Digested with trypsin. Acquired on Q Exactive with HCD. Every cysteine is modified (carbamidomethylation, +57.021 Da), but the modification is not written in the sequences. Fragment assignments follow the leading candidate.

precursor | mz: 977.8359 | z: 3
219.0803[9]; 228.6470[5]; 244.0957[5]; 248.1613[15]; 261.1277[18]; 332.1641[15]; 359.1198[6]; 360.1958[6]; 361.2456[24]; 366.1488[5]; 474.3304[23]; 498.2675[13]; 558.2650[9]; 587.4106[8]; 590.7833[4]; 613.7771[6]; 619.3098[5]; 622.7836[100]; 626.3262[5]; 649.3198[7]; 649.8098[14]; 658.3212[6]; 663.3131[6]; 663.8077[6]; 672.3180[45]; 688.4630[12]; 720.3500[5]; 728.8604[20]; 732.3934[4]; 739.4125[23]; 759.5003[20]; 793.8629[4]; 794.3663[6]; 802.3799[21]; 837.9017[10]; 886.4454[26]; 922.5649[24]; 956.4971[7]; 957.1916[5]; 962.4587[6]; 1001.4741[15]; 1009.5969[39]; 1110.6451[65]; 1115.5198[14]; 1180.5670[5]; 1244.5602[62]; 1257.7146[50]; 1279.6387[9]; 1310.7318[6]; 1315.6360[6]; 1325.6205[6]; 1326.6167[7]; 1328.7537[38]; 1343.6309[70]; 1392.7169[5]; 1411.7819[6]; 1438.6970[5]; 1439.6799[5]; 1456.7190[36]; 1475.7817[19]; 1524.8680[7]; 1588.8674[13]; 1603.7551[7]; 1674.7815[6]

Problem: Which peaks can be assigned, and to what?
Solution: y(2) +TK at 248.16 | y(3) +L at 361.25 | y(4) +I at 474.33 | y(5) +I at 587.41 | y(6) +T at 688.46 | y(7) +A at 759.50 | y(8) +Y at 922.56 | y(9) +S at 1009.60 | y(10) +T at 1110.65 | y(11) +F at 1257.71 | y(12) +A at 1328.75 | y(13) +M(+15.99) at 1475.78 | y(14) +L at 1588.87 | b(4) at 498.27 | b(5) +Q at 626.33 | b(6) +L at 739.41 | b(7) +M(+15.99) at 886.45 | b(8) +D at 1001.47 | b(9) +N at 1115.52 | b(9)²⁺ at 558.27 | b(10) +E at 1244.56 | b(10)²⁺ at 622.78 | b(11) +V at 1343.63 | b(11)²⁺ at 672.32 | b(12) +L at 1456.72 | b(12)²⁺ at 728.86 | b(13) +M(+15.99) at 1603.76 | b(13)²⁺ at 802.38 | b(14) +A at 1674.78 | b(14)²⁺ at 837.90 | y(12)-H2O at 1310.73 | y(13)-CH4SO at 1411.78 | y(14)-CH4SO at 1524.87 | b(10)-CH4SO at 1180.57 | b(10)-H2O²⁺ at 613.78 | b(11)-CH4SO at 1279.64 | b(11)-H2O at 1325.62 | b(11)-NH3 at 1326.62 | b(11)-H2O²⁺ at 663.31 | b(11)-NH3²⁺ at 663.81 | b(12)-CH4SO at 1392.72 | b(12)-H2O at 1438.70 | b(12)-NH3 at 1439.68 | b(12)-NH3²⁺ at 720.35 | b(13)-NH3²⁺ at 793.86 | a(11) at 1315.64 | precursor-CH4SO³⁺ at 956.50 | internal-M(+15.99)A at 219.08 | internal-NE at 244.10 | internal-LM(+15.99) at 261.13 | internal-LM(+15.99)A at 332.16 | internal-DNE at 359.12 | internal-VLM(+15.99) at 360.20 | internal-M(+15.99)AF at 366.15 | b(13)-NH3²⁺ isotope at 794.37

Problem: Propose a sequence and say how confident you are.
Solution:
1) (+42.01)-ADLRQLM(+15.99)DNEVLM(+15.99)AFTSYATIILTK, probability 99%